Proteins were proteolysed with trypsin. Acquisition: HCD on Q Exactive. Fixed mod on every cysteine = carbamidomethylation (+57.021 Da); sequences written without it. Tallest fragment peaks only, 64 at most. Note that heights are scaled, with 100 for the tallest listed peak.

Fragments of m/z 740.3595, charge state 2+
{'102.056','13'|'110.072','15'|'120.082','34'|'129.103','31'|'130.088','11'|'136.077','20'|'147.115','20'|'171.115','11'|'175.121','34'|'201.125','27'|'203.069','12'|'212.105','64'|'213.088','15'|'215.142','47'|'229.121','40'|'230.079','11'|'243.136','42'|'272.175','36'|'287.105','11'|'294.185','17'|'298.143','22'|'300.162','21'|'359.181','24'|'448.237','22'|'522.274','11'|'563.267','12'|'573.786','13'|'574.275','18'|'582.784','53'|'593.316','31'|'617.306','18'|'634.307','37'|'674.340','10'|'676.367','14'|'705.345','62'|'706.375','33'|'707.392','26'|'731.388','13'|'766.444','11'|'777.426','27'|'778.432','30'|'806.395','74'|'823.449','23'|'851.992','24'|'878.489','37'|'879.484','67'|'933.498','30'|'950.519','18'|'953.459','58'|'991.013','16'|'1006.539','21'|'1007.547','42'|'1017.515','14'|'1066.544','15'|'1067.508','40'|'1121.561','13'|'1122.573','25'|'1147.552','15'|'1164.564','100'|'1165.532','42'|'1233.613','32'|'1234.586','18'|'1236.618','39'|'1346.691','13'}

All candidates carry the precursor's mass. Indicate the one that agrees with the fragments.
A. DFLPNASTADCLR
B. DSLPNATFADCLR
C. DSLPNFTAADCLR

C - DSLPNFTAADCLR.

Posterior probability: 0.99
Peak identities:
120.082: immonium F
175.121: y1
203.069: b2
298.143: b3-H2O
448.237: y3
563.267: y4
573.786: y10-H2O^2
574.275: y10-NH3^2
582.784: y10^2
634.307: y5
674.340: y12-NH3^2
705.345: y6
806.395: y7
953.459: y8
1067.508: y9
1147.552: y10-NH3
1164.564: y10